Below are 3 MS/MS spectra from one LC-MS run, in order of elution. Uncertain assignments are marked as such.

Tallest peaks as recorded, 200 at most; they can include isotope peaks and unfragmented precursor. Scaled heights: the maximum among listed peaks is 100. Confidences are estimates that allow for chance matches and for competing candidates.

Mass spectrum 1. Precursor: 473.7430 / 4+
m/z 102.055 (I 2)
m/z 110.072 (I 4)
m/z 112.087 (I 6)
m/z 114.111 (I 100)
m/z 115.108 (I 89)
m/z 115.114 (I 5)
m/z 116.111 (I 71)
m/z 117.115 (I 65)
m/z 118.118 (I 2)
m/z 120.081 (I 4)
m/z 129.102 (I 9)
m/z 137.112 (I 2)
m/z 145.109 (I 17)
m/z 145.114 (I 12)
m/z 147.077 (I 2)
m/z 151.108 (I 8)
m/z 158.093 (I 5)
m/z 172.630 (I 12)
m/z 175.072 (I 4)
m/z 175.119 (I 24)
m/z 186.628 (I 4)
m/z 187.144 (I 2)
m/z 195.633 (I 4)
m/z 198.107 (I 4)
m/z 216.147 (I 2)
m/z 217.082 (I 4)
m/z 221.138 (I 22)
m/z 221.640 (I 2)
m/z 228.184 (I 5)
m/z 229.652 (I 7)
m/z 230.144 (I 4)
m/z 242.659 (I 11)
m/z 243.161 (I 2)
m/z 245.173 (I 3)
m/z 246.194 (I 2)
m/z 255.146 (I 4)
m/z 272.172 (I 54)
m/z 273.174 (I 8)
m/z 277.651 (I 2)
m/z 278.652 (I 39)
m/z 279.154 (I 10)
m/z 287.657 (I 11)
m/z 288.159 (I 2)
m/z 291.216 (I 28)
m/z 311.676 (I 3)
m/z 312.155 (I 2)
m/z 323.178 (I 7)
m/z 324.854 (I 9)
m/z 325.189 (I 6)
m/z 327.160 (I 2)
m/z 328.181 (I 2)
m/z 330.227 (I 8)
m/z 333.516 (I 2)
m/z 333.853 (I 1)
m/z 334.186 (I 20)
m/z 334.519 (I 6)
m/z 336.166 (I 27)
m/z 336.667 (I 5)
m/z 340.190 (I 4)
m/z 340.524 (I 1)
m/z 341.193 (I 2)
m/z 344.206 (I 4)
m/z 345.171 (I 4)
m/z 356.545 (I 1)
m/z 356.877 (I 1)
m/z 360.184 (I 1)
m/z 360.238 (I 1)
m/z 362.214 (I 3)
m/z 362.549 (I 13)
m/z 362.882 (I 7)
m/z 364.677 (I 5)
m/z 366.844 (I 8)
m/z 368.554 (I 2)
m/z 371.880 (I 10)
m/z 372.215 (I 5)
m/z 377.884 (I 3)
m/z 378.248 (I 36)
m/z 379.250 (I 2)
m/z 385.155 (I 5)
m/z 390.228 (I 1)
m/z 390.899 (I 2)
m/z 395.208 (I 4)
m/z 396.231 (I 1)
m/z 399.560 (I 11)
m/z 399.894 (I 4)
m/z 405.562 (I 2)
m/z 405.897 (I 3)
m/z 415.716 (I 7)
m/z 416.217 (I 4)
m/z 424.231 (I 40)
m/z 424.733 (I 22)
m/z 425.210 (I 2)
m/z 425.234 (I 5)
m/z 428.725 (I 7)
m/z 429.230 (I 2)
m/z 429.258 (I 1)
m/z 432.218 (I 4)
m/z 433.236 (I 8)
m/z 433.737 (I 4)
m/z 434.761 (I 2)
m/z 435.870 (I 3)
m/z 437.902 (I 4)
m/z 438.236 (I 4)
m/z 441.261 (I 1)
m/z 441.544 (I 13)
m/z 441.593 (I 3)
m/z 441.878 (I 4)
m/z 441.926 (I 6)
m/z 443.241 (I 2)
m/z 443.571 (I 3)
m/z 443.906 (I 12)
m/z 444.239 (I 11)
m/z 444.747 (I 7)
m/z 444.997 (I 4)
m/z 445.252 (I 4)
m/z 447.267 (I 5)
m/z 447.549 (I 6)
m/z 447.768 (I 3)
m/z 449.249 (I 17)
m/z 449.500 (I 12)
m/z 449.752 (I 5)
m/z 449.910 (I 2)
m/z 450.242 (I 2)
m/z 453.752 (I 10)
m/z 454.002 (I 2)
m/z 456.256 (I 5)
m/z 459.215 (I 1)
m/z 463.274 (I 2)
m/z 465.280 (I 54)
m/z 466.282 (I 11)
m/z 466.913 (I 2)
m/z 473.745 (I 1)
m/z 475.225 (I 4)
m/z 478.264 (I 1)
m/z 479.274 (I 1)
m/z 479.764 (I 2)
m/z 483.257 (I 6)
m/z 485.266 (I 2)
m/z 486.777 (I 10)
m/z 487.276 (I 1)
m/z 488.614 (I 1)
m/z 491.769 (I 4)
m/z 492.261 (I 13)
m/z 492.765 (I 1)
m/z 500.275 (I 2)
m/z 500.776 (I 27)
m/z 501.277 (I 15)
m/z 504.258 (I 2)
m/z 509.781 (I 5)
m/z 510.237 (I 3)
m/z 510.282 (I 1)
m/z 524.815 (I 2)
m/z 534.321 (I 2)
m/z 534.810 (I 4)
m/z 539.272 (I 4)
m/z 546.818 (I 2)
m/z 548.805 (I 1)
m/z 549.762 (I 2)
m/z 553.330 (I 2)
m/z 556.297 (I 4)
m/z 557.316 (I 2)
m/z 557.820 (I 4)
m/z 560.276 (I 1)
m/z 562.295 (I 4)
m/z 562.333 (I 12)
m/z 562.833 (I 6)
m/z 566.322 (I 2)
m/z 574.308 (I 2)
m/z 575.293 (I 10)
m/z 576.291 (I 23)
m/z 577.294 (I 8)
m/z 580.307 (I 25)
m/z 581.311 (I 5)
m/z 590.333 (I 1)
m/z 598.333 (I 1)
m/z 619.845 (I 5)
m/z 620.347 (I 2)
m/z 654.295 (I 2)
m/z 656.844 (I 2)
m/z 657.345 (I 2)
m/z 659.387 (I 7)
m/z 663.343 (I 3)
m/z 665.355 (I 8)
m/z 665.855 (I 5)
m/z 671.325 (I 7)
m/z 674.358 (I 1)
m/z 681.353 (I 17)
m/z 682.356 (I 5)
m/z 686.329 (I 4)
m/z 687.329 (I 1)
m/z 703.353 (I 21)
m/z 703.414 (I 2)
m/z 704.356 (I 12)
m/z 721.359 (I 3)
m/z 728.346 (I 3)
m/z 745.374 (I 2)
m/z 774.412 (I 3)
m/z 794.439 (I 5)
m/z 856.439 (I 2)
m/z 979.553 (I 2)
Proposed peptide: (itraq4)-RAS(ph)DDGK(itraq4)LTDSSK(itraq4) (0.99)
Molecular formula: C66[13C]9H131N21[15N]3O30P
Mass error: +0.8 ppm
Backbone bonds with an ion: 10 of 12
Peak assignments: 112.09 immonium R-NH3, 114.11 tag reporter, 115.11 tag reporter, 115.11 tag reporter, 116.11 tag reporter, 117.12 tag reporter, 118.12 tag reporter 13C, 145.11 cleaved tag, 151.11 b1(2+), 186.63 b2(2+), 221.14 b3-H3PO4(2+), 221.64 b3-H3PO4(2+) 13C, 278.65 b4-H3PO4(2+), 279.15 b4-H3PO4(2+) 13C, 291.22 y1, 336.17 b5-H3PO4(2+), 336.67 b5-H3PO4(2+) 13C, 360.24 y2-H2O, 364.68 b6-H3PO4(2+), 366.84 b7(3+), 378.25 y2, 379.25 y2 13C, 385.16 b5(2+), 445.25 internal DGK(itraq4), 447.27 y3-H2O, 449.25 parent-H3PO4(4+), 449.50 parent-H3PO4(4+) 13C, 449.75 parent-H3PO4(4+) 13C2, 465.28 y3, 466.28 y3 13C, 473.75 parent(4+), 500.78 b7-H3PO4(2+), 501.28 b7-H3PO4(2+) 13C, 524.82 y7-H2O(2+), 549.76 b7(2+), 553.33 y8-H2O(2+), 556.30 b4-H3PO4, 557.32 b8-H3PO4(2+), 562.30 y4-H2O, 562.33 y8(2+), 562.83 y8(2+) 13C, 580.31 y4, 581.31 y4 13C, 619.85 y9(2+), 620.35 y9(2+) 13C, 663.34 y5-H2O, 665.36 b10-H3PO4(2+), 665.86 b10-H3PO4(2+) 13C, 671.33 b5-H3PO4, 681.35 y5, 682.36 y5 13C, 728.35 b6-H3PO4, 794.44 y6

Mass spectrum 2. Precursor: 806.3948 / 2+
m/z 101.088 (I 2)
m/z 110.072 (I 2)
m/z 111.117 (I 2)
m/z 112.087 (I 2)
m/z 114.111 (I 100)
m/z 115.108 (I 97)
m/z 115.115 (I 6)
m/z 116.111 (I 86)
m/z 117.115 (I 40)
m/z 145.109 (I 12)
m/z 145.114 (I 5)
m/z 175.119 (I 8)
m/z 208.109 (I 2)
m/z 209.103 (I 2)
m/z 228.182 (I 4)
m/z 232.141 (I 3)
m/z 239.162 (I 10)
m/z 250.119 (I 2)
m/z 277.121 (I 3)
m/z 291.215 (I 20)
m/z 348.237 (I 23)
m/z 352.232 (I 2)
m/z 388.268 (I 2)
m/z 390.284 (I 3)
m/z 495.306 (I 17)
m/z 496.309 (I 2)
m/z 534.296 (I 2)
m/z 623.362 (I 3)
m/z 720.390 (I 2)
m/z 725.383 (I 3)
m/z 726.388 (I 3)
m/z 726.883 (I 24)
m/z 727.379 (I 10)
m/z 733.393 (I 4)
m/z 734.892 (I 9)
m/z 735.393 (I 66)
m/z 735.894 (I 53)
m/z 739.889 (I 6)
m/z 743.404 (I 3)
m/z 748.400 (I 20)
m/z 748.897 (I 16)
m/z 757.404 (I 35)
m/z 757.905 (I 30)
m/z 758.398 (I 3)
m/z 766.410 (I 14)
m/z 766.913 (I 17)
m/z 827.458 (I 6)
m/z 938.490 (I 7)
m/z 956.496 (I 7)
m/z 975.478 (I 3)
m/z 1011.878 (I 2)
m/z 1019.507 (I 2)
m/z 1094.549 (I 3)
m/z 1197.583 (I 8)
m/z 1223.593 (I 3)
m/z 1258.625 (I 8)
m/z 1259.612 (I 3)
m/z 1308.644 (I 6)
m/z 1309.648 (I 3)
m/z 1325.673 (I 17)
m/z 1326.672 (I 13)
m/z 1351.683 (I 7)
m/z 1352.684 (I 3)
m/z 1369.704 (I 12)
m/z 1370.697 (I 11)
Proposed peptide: (itraq4)-ST(ph)SREGFQFGK(itraq4) (0.50) / (itraq4)-STS(ph)REGFQFGK(itraq4) (0.45)
Too few site-determining ions to place the modification firmly.
Peak assignments (top candidate): 112.09 immonium R-NH3, 114.11 tag reporter, 115.11 tag reporter, 115.12 tag reporter, 116.11 tag reporter, 117.12 tag reporter, 145.11 cleaved tag, 232.14 b1, 291.22 y1, 348.24 y2, 495.31 y3, 496.31 y3 13C, 623.36 y4, 757.40 parent-H3PO4(2+), 757.91 parent-H3PO4(2+) 13C, 827.46 y6, 938.49 y7-H2O, 956.50 y7, 1019.51 b8-H3PO4, 1223.59 b10-H3PO4

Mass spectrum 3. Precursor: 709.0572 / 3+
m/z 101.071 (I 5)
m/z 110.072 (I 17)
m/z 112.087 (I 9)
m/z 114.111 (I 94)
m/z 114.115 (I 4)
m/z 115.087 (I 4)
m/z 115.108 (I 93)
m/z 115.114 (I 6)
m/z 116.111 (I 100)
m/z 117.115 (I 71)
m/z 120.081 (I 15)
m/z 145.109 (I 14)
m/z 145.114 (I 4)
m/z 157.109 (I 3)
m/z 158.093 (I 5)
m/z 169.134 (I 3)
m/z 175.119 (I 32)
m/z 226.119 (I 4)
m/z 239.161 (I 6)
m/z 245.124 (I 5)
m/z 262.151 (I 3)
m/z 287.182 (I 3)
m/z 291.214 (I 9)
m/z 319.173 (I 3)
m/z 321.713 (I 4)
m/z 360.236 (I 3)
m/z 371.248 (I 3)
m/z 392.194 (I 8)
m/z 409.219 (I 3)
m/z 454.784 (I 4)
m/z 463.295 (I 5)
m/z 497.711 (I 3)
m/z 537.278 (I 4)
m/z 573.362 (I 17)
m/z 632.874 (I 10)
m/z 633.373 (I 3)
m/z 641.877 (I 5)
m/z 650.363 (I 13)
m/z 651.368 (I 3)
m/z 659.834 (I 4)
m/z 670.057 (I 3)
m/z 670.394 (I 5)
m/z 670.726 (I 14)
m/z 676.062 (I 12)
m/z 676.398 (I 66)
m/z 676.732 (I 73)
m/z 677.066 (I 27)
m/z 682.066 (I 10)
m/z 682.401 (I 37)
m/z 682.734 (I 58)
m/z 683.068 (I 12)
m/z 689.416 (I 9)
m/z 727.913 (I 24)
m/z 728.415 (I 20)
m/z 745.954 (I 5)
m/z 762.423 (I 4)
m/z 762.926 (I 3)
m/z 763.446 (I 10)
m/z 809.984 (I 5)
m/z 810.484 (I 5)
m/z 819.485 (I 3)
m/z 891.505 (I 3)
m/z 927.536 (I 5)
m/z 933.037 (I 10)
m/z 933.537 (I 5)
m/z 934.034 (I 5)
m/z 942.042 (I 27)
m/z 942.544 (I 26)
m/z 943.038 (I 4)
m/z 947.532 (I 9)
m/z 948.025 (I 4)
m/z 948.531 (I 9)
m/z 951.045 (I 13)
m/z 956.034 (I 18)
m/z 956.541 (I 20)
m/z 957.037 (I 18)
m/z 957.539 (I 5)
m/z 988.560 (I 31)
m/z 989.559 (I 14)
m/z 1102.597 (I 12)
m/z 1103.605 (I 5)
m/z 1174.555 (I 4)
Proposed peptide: (itraq4)-SK(itraq4)S(ph)PVRNPQLIQFSR (0.95)
Molecular formula: C85[13C]6H154N27[15N]2O27P
Mass error: +2.3 ppm
Backbone bonds with an ion: 10 of 14
Peak assignments: 101.07 immonium Q, 112.09 immonium R-NH3, 114.11 tag reporter, 114.12 tag reporter, 115.11 tag reporter, 115.11 tag reporter, 116.11 tag reporter, 117.12 tag reporter, 120.08 immonium F, 145.11 cleaved tag, 157.11 y1-H2O, 158.09 y1-NH3, 175.12 y1, 226.12 internal PQ, 245.12 y2-NH3, 262.15 y2, 287.18 b3-H3PO4(2+), 392.19 y3-NH3, 409.22 y3, 463.30 b6-H3PO4(2+), 537.28 y4, 573.36 b3-H3PO4, 632.87 b9-H3PO4(2+), 633.37 b9-H3PO4(2+) 13C, 650.36 y5, 651.37 y5 13C, 676.40 parent-H3PO4(3+), 676.73 parent-H3PO4(3+) 13C, 677.07 parent-H3PO4(3+) 13C2, 689.42 b10-H3PO4(2+), 727.91 y12(2+), 728.42 y12(2+) 13C, 745.95 b11-H3PO4(2+), 762.42 y13-H3PO4(2+), 762.93 y13-H3PO4(2+) 13C, 763.45 y6, 809.98 b12-H3PO4(2+), 810.48 b12-H3PO4(2+) 13C, 891.51 y7, 988.56 y8, 989.56 y8 13C, 1102.60 y9, 1103.61 y9 13C

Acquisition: Sample source (organism): Mus musculus. Urea/thiourea lysis, reduction/alkylation, trypsin digestion, 4-plex iTRAQ labelling, phosphopeptide enrichment into single, multi and non-phosphorylated pools, offline HILIC fractionation (10 fractions), DDA on Q Exactive Plus. Recorded for this sample: material: primary astrocytes; extract: singly phosphorylated peptides; fraction: 2. Proteins were proteolysed with trypsin.